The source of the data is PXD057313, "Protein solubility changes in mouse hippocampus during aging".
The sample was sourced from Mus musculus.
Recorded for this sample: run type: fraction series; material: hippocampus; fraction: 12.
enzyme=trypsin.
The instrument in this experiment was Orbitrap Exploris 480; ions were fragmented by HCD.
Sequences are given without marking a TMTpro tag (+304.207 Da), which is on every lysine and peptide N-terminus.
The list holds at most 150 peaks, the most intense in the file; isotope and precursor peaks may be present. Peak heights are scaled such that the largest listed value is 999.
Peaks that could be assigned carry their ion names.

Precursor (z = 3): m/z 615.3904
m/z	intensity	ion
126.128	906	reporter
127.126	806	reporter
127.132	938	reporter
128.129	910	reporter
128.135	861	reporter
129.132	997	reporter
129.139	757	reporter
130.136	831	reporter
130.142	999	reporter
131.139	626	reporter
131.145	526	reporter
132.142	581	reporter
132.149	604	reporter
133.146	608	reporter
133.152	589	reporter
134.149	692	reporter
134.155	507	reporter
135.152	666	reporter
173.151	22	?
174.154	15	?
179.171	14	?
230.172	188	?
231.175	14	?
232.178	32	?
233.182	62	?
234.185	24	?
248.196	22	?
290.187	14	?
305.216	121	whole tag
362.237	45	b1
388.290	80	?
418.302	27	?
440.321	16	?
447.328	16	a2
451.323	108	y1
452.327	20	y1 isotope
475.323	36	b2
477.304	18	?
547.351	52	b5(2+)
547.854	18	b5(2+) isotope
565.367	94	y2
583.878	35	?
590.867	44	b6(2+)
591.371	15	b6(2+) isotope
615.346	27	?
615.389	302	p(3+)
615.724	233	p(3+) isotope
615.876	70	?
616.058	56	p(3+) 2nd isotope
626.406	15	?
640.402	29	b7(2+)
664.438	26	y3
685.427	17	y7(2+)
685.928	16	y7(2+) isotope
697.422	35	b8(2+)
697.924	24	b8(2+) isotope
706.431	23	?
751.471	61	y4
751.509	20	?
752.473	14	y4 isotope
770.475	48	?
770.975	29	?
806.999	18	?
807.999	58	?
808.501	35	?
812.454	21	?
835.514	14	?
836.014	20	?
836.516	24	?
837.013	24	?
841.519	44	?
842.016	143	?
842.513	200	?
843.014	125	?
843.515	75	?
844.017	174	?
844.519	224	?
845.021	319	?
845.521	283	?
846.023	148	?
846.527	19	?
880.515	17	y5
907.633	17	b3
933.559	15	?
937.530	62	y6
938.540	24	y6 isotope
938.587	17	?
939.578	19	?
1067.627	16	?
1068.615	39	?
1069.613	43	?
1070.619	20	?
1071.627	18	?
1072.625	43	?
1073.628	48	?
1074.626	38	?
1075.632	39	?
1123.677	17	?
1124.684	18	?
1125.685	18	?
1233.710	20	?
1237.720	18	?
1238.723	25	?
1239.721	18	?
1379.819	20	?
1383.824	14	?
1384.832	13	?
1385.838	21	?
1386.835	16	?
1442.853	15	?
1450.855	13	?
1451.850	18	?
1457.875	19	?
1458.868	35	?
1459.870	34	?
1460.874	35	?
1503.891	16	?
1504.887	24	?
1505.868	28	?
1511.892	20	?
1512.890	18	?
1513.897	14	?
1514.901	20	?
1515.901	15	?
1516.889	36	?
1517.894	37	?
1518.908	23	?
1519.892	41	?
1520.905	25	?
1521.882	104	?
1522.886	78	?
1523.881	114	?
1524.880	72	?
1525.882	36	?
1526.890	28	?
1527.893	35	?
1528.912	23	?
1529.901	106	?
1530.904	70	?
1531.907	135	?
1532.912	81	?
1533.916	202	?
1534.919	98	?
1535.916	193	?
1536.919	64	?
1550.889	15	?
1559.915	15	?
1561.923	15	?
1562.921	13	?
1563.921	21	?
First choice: GLKGESVNK
P(correct): 0.90
Mods: only the fixed ones
Chemical formula: C63[13C]21H145N15[15N]6O23
Theoretical neutral mass: 1843.1349 Da
Precursor mass error: +7.8 ppm
Intensity explained: 74%
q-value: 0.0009